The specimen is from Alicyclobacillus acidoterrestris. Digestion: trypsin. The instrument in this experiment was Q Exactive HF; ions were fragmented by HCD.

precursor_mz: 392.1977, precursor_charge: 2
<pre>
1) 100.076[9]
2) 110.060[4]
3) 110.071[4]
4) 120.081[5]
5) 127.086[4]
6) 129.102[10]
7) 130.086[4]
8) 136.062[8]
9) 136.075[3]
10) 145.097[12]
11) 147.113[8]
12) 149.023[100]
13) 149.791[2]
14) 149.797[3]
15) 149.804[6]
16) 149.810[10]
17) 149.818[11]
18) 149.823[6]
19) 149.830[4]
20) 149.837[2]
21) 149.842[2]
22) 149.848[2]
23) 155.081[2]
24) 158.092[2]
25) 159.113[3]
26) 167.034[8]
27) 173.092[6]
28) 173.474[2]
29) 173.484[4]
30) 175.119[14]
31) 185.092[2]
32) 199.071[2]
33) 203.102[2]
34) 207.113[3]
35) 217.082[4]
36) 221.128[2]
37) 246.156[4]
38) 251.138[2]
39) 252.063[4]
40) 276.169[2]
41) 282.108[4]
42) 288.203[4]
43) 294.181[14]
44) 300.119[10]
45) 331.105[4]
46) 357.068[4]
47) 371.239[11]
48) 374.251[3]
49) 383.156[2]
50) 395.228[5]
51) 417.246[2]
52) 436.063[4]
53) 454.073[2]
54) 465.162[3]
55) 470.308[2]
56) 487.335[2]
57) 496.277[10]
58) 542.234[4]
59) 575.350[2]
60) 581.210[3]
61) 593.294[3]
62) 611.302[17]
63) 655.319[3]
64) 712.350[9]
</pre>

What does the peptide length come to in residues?
7 amino acid residues.

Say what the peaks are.
F immonium at 120.081, y1-H2O at 129.102, y1-NH3 at 130.086, a2 at 145.097, y1 at 147.113, b2-H2O at 155.081, b2 at 173.092, y2-H2O at 276.169, y2 at 294.181, y3 at 395.228, y4 at 496.277, y5-H2O at 593.294, y5 at 611.302, y6 at 712.350

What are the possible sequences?
ATDTTFK
Reliability: 99%

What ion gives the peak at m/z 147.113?
m/z 147.113 is identified as y1, representing the last residue (K), charge 1+.

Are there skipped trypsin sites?
No missed cleavages.